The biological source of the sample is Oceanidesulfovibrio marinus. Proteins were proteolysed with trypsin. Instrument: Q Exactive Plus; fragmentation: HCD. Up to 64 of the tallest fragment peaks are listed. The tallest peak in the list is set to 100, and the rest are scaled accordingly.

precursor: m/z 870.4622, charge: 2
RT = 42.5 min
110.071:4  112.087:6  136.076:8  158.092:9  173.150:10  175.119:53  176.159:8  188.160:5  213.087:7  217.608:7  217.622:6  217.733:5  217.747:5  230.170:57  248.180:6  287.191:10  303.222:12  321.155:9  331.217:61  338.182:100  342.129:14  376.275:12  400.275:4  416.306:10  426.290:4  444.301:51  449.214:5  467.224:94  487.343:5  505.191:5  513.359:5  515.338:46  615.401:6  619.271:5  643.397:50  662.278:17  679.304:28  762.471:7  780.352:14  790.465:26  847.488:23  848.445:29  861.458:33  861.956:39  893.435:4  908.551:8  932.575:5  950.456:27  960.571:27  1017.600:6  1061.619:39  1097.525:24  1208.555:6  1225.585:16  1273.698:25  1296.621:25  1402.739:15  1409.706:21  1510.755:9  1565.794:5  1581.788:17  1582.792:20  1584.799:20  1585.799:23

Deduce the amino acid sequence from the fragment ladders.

The neutral mass calculated from the precursor m/z 870.4622 and charge 2+ is 1738.910 Da.

y fragments, read from the C-terminus, starting with one water and one proton (19.018):
y1 175.119: +156.101 = R
y2 338.182: +163.063 = Y
y3 467.224: +129.042 = E
y5 679.304: +212.080 = a gap, perhaps D + P
y6 780.352: +101.048 = T
y7 893.435: +113.083 = L/I
y8 950.456: +57.021 = G
y9 1097.525: +147.069 = F
y10 1225.585: +128.060 = Q
y11 1296.621: +71.036 = A
y12 1409.706: +113.085 = L/I
Interval from the last y ion to the full peptide (MH+): 330.21 = T with the terminal +229.16

In the b series, reading runs from the N-terminus and begins at a proton (1.007):
b1 331.217: +330.210 = T with the terminal +229.16
b2 444.301: +113.084 = L/I
b3 515.338: +71.037 = A
b4 643.397: +128.059 = Q
b5 790.465: +147.068 = F
b6 847.488: +57.023 = G
b7 960.571: +113.083 = L/I
b8 1061.619: +101.048 = T
b10 1273.698: +212.079 = a gap, perhaps D + P
b11 1402.739: +129.041 = E
b12 1565.794: +163.055 = Y
Final b -> MH+ less water: 156.11 = R

The steps fix [TMT6plex]-TLAQFGLT[212.079 Da]EYR, where a mass stands for residues that they leave open. Any L could be I.

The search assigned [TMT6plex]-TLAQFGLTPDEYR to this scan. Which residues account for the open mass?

- PD: calculated 212.080, observed 212.079
The whole peptide comes to 1738.909 Da, against 1738.910 measured.

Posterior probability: 0.99
Peak identities: 112.087 = imm(R-17) | 136.076 = imm(Y) | 158.092 = y1-17 | 175.119 = y1 | 213.087 = int(PD) | 230.170 = tag ion | 303.222 = a1 | 321.155 = y2-17 | 331.217 = b1 | 338.182 = y2 | 342.129 = int(PDE) | 416.306 = a2 | 426.290 = b2-18 | 444.301 = b2 | 449.214 = y3-18 | 467.224 = y3 | 487.343 = a3 | 505.191 = int(PDEY) | 515.338 = b3 | 615.401 = a4 | 643.397 = b4 | 662.278 = y5-17 | 679.304 = y5 | 762.471 = a5 | 780.352 = y6 | 790.465 = b5 | 847.488 = b6 | 861.458 = prec-18^2+ | 861.956 = prec-17^2+ | 893.435 = y7 | 932.575 = a7 | 950.456 = y8 | 960.571 = b7 | 1061.619 = b8 | 1097.525 = y9 | 1208.555 = y10-17 | 1225.585 = y10 | 1273.698 = b10 | 1296.621 = y11 | 1402.739 = b11 | 1409.706 = y12 | 1565.794 = b12